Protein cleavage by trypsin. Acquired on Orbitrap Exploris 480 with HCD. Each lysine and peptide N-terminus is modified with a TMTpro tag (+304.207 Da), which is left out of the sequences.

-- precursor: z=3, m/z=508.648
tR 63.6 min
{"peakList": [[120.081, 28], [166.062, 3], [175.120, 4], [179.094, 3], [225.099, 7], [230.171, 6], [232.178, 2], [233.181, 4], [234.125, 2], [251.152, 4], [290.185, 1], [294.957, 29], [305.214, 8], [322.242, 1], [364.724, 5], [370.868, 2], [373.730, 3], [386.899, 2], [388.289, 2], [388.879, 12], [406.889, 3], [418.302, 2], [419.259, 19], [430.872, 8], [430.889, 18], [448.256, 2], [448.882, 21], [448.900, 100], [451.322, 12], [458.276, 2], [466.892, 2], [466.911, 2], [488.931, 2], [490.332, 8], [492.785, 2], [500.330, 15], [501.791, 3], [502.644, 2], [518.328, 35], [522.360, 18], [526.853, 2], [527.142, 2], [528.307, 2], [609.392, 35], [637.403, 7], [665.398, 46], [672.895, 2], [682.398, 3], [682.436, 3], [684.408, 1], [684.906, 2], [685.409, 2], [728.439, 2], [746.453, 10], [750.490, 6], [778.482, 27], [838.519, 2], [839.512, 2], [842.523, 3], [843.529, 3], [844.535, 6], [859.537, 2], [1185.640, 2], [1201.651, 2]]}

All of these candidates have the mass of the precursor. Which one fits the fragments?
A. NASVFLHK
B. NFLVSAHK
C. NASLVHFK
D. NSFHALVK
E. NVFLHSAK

E (NVFLHSAK). Matched b and y ions: 2 for A, 5 for B, 2 for C, 2 for D and 12 for E.

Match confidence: 99%
Ions assigned: b(3) 665.398, b(2) 518.328, y(3) 609.392, F immonium 120.081, b(4) 778.482, b(1) 419.259, y(2) 522.360, y(1) 451.322, y(4) 746.453, a(2) 490.332, whole tag 305.214, a(3) 637.403, internal-HS 225.099, a(4) 750.490, y(4)-H2O²⁺ 364.724, internal-LH 251.152, b(6)²⁺ 501.791, y(4)²⁺ 373.730, p-H2O³⁺ 502.644, b(6)-H2O²⁺ 492.785, b(5)²⁺ 458.276, y(4)-H2O 728.439, b(7)-H2O²⁺ 528.307, y(5) 859.537